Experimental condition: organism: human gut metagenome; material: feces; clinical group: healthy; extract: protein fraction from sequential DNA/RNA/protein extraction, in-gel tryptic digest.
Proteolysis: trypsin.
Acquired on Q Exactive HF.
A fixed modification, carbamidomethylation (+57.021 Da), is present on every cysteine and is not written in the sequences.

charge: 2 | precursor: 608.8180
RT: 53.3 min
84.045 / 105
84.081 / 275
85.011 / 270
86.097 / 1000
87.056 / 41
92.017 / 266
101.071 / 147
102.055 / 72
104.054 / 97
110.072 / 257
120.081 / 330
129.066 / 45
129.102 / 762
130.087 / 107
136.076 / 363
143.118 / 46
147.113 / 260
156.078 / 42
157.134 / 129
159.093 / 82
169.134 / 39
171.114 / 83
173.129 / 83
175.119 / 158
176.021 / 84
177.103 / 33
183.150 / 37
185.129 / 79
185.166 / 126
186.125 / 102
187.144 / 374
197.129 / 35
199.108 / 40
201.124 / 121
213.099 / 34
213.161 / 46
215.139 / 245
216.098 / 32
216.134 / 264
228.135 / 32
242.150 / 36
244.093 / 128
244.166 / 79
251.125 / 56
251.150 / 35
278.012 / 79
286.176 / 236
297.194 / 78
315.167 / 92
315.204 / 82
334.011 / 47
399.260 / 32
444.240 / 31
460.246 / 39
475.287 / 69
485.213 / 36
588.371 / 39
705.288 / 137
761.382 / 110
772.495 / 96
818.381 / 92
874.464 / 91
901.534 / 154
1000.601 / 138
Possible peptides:
- TIAIIGYGSQGH (confidence 0.80)
Assigned peaks: y1 156.078, y2 213.099, y5 485.213, y7 705.288, y8 818.381, b2 215.139, b3 286.176, b4 399.260, b2-H2O 197.129, a2 187.144, immonium Q-NH3 84.045, immonium L/I 86.097, immonium Q 101.071, immonium H 110.072, immonium Y 136.076